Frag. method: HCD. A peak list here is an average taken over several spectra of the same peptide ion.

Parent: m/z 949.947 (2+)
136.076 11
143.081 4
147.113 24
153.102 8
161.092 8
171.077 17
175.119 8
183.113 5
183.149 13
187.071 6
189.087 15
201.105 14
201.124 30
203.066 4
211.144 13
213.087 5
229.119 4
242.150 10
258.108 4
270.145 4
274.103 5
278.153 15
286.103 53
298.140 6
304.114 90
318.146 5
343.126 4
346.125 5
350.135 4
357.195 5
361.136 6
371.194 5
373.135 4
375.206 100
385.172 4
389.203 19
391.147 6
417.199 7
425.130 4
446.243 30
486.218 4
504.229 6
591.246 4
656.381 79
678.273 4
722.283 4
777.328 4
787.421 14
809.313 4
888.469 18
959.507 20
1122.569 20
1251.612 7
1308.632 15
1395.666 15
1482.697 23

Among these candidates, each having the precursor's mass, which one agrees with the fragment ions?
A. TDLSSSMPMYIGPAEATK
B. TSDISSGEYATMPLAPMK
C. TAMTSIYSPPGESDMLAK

The answer is TSDISSGEYATMPLAPMK, option B.

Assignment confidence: 99%
Fragment annotation: {"y3": 375.206, "b3": 304.114, "y6": 656.381, "b3-H2O": 286.103, "y4": 446.243, "internal IS": 201.124, "y1": 147.113, "y14": 1482.697, "y9": 959.507, "y10": 1122.569, "a4": 389.203, "y8": 888.469, "b2-H2O": 171.077, "y2": 278.153, "b2": 189.087, "y13": 1395.666, "y12": 1308.632, "y7": 787.421, "internal PL": 211.144, "internal PL-CO": 183.149, "imm Y": 136.076, "a2": 161.092, "b4": 417.199, "y11": 1251.612, "b5": 504.229, "internal GE": 187.071, "internal SSGE": 361.136, "internal IS-H2O": 183.113, "y3-H2O": 357.195, "internal SGE": 274.103, "internal GEY": 350.135, "internal DI": 229.119, "b5-H2O": 486.218, "b8": 777.328, "internal SD": 203.066}